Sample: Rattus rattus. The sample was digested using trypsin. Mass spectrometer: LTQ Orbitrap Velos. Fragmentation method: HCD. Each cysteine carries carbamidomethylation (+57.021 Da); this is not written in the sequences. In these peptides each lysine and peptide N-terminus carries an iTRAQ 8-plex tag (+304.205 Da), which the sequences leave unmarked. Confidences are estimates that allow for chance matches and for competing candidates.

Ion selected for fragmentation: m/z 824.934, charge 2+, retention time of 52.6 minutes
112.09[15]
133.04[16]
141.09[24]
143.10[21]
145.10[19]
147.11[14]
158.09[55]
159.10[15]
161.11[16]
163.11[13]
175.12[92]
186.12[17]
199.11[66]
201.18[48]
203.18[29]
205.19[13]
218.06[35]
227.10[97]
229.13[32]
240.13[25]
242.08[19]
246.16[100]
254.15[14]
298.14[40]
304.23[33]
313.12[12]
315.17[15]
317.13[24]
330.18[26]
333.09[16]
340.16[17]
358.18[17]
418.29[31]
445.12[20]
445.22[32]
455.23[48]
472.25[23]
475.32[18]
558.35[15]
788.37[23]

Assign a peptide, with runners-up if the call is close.
* LGTVADCGVPEAR - very strong

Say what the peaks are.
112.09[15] [R-NH3 immonium]
133.04[16] [C(cam) immonium]
141.09[24] [n/a]
143.10[21] [n/a]
145.10[19] [n/a]
147.11[14] [n/a]
158.09[55] [y1-NH3]
159.10[15] [n/a]
161.11[16] [n/a]
163.11[13] [n/a]
175.12[92] [y1]
186.12[17] [n/a]
199.11[66] [n/a]
201.18[48] [n/a]
203.18[29] [n/a]
205.19[13] [n/a]
218.06[35] [n/a]
227.10[97] [n/a]
229.13[32] [y2-NH3]
240.13[25] [n/a]
242.08[19] [n/a]
246.16[100] [y2]
254.15[14] [int GVP]
298.14[40] [int PEA]
304.23[33] [n/a]
313.12[12] [n/a]
315.17[15] [n/a]
317.13[24] [int CGV]
330.18[26] [n/a]
333.09[16] [int DCG]
340.16[17] [n/a]
358.18[17] [n/a]
418.29[31] [b1]
445.12[20] [n/a]
445.22[32] [n/a]
455.23[48] [y4-NH3]
472.25[23] [y4]
475.32[18] [b2]
558.35[15] [b3-H2O]
788.37[23] [y7]

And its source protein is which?
Succinate-semialdehyde dehydrogenase, mitochondrial (Aldh5a1, P51650, Rattus norvegicus), residues 75 to 87.

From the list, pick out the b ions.
b1 and b2.

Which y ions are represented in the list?
y1, y2, y4 and y7.